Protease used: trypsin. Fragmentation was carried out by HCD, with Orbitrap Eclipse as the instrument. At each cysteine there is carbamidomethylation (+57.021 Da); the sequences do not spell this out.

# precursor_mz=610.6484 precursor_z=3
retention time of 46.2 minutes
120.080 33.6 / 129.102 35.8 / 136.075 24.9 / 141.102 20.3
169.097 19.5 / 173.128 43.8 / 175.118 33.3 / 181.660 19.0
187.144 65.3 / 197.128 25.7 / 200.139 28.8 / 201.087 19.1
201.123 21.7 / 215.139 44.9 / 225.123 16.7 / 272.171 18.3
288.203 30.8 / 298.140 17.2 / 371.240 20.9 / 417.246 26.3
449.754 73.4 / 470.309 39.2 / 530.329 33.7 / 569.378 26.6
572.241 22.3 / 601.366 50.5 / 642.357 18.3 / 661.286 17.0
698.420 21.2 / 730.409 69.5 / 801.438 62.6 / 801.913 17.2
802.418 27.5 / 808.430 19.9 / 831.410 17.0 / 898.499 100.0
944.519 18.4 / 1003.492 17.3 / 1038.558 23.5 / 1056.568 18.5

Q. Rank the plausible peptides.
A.
- ELEAM(+15.99)ALGTPAEAIEIR | 99%

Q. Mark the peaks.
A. 175.118 y_1, 288.203 y_2, 417.246 y_3, 530.329 y_4, 601.366 y_5, 730.409 y_6, 898.499 y_8, 449.754 y_8 2+, 1056.568 y_10, 661.286 b_6, 1038.558 y_10-H2O, 225.123 b_2-H2O, 572.241 b_5-H2O, 215.139 a_2, 141.102 int(PA-CO), 169.097 int(PA), 201.087 int(EA), 298.140 int(PAE)
Likely interfering peptide: TVNELQSLSSAEVVVPR, 3+, precursor 610.00. Ions: 201.123 b_2, 272.171 y_2, 371.240 y_3, 470.309 y_4, 569.378 y_5, 698.420 y_6